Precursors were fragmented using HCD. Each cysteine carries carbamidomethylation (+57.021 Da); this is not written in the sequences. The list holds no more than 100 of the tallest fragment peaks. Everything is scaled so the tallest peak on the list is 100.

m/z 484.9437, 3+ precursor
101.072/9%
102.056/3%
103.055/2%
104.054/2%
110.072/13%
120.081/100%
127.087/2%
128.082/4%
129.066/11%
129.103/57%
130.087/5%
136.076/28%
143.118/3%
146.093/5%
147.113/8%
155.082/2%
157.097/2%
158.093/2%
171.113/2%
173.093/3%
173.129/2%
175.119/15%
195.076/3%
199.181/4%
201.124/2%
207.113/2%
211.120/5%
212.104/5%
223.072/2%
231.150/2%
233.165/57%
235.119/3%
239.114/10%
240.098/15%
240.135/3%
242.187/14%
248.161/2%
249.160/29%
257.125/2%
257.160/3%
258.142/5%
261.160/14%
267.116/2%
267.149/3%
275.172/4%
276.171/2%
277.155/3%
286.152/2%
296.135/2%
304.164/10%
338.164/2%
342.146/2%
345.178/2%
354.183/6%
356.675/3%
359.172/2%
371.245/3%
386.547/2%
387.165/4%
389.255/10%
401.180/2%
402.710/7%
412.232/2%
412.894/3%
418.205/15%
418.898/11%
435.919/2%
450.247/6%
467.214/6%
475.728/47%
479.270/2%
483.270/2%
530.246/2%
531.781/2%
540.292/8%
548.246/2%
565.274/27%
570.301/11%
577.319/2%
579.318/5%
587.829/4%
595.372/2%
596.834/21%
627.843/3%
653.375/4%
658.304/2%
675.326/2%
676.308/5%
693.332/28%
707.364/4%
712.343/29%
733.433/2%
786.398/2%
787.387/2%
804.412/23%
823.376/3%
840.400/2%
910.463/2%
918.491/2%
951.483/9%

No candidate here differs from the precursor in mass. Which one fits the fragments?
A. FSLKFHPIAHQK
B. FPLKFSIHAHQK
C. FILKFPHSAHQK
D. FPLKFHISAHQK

Answer: C
Counting the matched b and y ions gives 5 for A, 5 for B, 14 for C and 6 for D.

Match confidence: confident
Assigned peaks:
- imm Q, 101.072
- imm H, 110.072
- imm F, 120.081
- y1-H2O, 129.103
- y1-NH3, 130.087
- y1, 147.113
- a2, 233.165
- y2-H2O, 257.160
- y2-NH3, 258.142
- b2, 261.160
- y2, 275.172
- int HSA, 296.135
- y6-H2O²⁺, 345.178
- y6²⁺, 354.183
- int LKF, 389.255
- y7²⁺, 402.710
- y3, 412.232
- y11³⁺, 435.919
- parent-NH3³⁺, 479.270
- y4, 483.270
- int PHSAH, 530.246
- y9-NH3²⁺, 531.781
- y9²⁺, 540.292
- y5, 570.301
- y10-H2O²⁺, 587.829
- y10²⁺, 596.834
- y11²⁺, 653.375
- int PHSAHQ, 658.304
- y6, 707.364
- y7-H2O, 786.398
- y7-NH3, 787.387
- y7, 804.412
- y8, 951.483